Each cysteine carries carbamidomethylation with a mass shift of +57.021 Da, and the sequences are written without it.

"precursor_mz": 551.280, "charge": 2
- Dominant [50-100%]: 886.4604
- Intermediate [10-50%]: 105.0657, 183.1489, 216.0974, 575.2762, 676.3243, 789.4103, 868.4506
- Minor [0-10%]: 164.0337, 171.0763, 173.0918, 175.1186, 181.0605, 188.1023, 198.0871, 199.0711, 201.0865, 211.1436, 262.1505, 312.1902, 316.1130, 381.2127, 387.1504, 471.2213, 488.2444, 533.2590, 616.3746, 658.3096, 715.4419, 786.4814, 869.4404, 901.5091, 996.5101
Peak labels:
y1+: 175.1186
int(PL-CO): 183.1489
a2+: 188.1023
b2-H2O+: 198.0871
b2-NH3+: 199.0711
int(PL): 211.1436
b2+: 216.0974
y2+: 262.1505
int(PLT): 312.1902
y4-NH3+: 471.2213
y4+: 488.2444
y5+: 575.2762
y6-H2O+: 658.3096
y6+: 676.3243
y7+: 789.4103
y8-H2O+: 868.4506
y8-NH3+: 869.4404
y8+: 886.4604
y9-H2O+: 996.5101
Candidate: SQPLTSPESR - secure, 99%
Modifications: none; Monoisotopic mass: 1100.5462 Da; Bonds covered: 7 of 9; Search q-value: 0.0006; Neutral mass: 1100.545 Da; Stretches of unproven order: S1-Q2, P7-E8

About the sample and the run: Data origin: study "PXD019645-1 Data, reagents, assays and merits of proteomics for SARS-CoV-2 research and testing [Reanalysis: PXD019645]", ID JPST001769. The sample was digested using trypsin. Acquired on Orbitrap Fusion Lumos.